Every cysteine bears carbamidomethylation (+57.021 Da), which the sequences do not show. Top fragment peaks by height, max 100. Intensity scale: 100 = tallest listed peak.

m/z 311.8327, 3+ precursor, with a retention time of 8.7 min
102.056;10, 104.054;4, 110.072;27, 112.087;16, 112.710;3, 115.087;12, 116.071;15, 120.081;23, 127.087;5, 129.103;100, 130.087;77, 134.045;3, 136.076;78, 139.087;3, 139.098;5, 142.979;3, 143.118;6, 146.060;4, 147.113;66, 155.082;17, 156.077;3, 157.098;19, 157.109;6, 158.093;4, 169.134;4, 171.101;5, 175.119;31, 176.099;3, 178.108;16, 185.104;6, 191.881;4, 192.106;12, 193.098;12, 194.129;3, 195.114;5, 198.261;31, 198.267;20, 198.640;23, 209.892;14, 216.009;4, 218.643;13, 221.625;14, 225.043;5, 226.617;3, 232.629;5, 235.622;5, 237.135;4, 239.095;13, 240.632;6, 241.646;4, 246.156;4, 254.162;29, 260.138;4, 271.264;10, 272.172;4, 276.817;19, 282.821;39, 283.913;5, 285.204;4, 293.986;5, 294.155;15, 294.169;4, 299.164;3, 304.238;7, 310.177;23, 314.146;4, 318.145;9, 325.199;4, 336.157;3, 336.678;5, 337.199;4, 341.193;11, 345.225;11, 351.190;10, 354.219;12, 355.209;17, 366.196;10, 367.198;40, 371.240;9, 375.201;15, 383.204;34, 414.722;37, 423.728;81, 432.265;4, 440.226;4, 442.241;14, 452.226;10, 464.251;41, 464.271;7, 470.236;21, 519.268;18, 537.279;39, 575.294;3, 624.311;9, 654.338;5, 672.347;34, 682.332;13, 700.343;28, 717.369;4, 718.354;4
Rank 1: SPREPGYK (0.99)
Formula: C41H64N12O13 | Monoisotopic mass: 932.4716 Da | Error: +5.0 ppm | Backbone bonds with an ion: 7 of 7 | Taxon: Homo sapiens | Order not fixed by the main ion series: none
Matched peaks:
102.056: immonium E
112.087: immonium R-NH3
129.103: y1-H2O
130.087: y1-NH3
136.076: immonium Y
147.113: y1
157.098: a2
171.101: b3^2+
226.617: b4-H2O^2+
232.629: y4^2+
235.622: b4^2+
282.821: y7^3+
310.177: y2
318.145: PGY internal
341.193: b3
366.196: y6-H2O^2+
367.198: y3
375.201: y6^2+
383.204: PRE internal
414.722: y7-H2O^2+
423.728: y7^2+
440.226: REPG internal
442.241: a4
452.226: b4-H2O
464.251: y4
470.236: b4
537.279: PREPG internal
624.311: b6
700.343: PREPGY internal

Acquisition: Sample: Homo sapiens. Sample conditions: strain: HEK293; material: cells; fraction: 09. The digest was prepared with trypsin. Tandem mass spectra were obtained by HCD.